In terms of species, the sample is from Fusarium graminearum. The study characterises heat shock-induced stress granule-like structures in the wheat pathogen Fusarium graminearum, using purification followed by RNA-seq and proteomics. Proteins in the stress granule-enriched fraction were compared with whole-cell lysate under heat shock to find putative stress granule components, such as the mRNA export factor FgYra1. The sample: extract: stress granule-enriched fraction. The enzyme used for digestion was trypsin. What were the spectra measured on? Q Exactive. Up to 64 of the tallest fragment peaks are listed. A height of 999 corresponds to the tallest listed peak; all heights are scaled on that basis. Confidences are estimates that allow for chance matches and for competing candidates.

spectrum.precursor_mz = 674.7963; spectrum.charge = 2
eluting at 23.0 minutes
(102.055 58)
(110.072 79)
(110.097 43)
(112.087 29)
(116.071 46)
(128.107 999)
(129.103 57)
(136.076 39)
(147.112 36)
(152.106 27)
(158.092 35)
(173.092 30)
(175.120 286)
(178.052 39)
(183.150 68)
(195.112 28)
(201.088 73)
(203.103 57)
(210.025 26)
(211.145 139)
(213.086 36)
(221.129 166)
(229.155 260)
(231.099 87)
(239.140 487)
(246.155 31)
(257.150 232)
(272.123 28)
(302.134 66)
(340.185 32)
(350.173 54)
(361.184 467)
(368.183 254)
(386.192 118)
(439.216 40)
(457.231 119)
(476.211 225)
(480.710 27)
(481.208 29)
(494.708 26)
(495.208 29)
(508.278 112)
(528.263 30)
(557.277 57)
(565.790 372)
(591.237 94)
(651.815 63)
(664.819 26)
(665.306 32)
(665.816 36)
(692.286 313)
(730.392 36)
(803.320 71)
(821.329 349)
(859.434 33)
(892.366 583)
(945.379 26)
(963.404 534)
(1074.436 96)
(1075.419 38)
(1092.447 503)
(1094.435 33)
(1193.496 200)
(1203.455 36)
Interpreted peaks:
ion	m/z
y_1 +R	175.12
y_3 +GE	361.18
y_4 +D	476.21
y_5 +D	591.24
y_6 +T	692.29
y_7 +E	821.33
y_8 +A	892.37
y_9 +A	963.40
y_10 +E	1092.45
y_11 +T	1193.50
b_2 +(ac)-LT	257.15
b_3 +E	386.19
b_4 +A	457.23
b_5 +A	528.26
y_1-NH3	158.09
y_7-H2O	803.32
y_10-H2O	1074.44
y_10-NH3	1075.42
b_2-H2O	239.14
b_3-H2O	368.18
b_4-H2O	439.22
a_1	128.11
a_2	229.16
internal EA-CO	173.09
internal EA	201.09
internal TE-CO	203.10
internal TE-H2O	213.09
internal TE	231.10
internal EAA	272.12
internal TEA	302.13
immonium E	102.06
immonium R-NH3	112.09
Proposed sequence: (ac)-LTEAAETDDGER
Conf.: 75%
Lower-ranked matches: something unlisted (confidence 25%)